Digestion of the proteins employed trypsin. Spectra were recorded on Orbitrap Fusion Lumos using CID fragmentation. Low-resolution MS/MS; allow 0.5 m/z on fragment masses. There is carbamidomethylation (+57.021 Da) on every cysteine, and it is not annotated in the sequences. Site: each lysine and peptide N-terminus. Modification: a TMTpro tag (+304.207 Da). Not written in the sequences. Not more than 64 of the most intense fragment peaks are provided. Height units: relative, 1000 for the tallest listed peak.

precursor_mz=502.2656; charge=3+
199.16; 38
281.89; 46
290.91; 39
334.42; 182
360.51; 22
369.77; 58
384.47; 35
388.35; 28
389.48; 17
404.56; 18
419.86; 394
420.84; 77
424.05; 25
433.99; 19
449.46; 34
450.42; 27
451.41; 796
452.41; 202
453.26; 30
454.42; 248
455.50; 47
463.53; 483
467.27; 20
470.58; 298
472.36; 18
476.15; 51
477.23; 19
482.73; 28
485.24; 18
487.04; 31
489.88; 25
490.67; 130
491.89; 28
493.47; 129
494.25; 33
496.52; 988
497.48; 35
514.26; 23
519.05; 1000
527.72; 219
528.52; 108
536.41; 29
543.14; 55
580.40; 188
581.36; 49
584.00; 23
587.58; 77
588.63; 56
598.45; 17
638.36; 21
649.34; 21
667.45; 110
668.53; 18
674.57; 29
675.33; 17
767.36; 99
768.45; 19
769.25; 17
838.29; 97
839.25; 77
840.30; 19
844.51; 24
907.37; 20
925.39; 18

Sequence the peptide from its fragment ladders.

The precursor has m/z 502.2656 and charge 3+, which gives a neutral mass of 1503.775 Da.

y series from the C-terminal end, starting value H2O + H+ (19.018):
y1 451.41: +432.39 = K(+304.21)
y2 580.40: +128.99 = E
y3 667.45: +87.05 = S
Step from the final y ion to the whole peptide (MH+): 837.33 = a gap consistent with K(+304.21) + T, after taking off the terminal +304.21

The b ions, taken from the N-terminus, build up from a proton (1.007):
b 638.36: +637.35 = a gap consistent with F + W, or M(+15.99) + W, after taking off the terminal +304.21
b 767.36: +129.00 = E
b 838.29: +70.93 = A
Last b -> MH+ - H2O (whole peptide): 648.48 = residues left unassigned

The steps fix {637.35}EASEK, where a mass stands for residues that they leave open.

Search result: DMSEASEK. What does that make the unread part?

637.35 = [+304.2071]-DMS (calculated 637.307)
Total: 1503.774 Da calculated, 1503.775 Da from the precursor.

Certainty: 99%
Labelled peaks: 334.42 -> y(3)^2, 369.77 -> y(4)^2, 419.86 -> b(5)^2, 451.41 -> y(1), 452.41 -> y(1) M+1, 454.42 -> b(6)-18^2, 463.53 -> b(6)^2, 496.52 -> prec-18^3, 519.05 -> b(7)-18^2, 527.72 -> b(7)^2, 580.40 -> y(2), 581.36 -> y(2) M+1, 638.36 -> b(3), 649.34 -> y(3)-18, 667.45 -> y(3), 668.53 -> y(3) M+1, 767.36 -> b(4), 768.45 -> b(4) M+1, 838.29 -> b(5)